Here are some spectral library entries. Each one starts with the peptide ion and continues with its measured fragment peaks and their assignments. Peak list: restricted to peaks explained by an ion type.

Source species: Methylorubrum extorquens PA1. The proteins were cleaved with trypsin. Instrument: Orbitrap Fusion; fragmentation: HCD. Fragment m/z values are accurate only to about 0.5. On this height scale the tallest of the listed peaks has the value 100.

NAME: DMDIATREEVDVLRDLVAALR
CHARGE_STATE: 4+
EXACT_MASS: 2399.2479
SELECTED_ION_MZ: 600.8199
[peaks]
mz:643.1 int:100 = y17+++
mz:563.7 int:33 = y10++
mz:219.1 int:32 = a2
mz:619.4 int:22 = y16+++ or a6
mz:362.1 int:13 = b3
mz:247.0 int:11 = b2
mz:670.8 int:8 = y12++
mz:585.6 int:7 = y15+++
mz:621.1 int:6 = y11++
mz:363.1 int:3 = b3 13C
END
Probability: 99%

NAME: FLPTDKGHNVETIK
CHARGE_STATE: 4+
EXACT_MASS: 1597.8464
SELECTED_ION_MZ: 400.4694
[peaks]
mz:120.1 int:100 = imm. F
mz:233.1 int:43 = a2
mz:447.2 int:33 = y12+++ or b12+++
mz:129.2 int:28 = y1-H2O
mz:621.5 int:22 = y11++
mz:147.1 int:18 = y1
mz:513.4 int:15 = y9++
mz:490.3 int:11 = y4
mz:670.3 int:10 = b12++ or y12++
mz:361.2 int:7 = y3
mz:703.4 int:6 = y6
mz:897.5 int:6 = y8
mz:260.1 int:5 = y2
mz:898.6 int:4 = y8 13C
mz:589.4 int:4 = y5
mz:840.4 int:4 = y7
mz:491.4 int:3 = y4 13C
END
Probability: 99%

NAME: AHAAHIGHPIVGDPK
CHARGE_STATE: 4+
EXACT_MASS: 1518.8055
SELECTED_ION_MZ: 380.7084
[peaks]
mz:244.1 int:100 = y2
mz:129.2 int:53 = y1-H2O
mz:398.3 int:49 = b8++
mz:209.1 int:44 = b2
mz:147.1 int:31 = y1
mz:280.1 int:30 = b3
mz:226.1 int:29 = y2-H2O
mz:460.3 int:29 = y9++
mz:503.6 int:17 = b10++
mz:795.5 int:15 = b8
mz:658.4 int:13 = b7
mz:351.1 int:13 = b4
mz:488.2 int:10 = b5
mz:262.1 int:9 = b3-H2O
END
Probability: 99%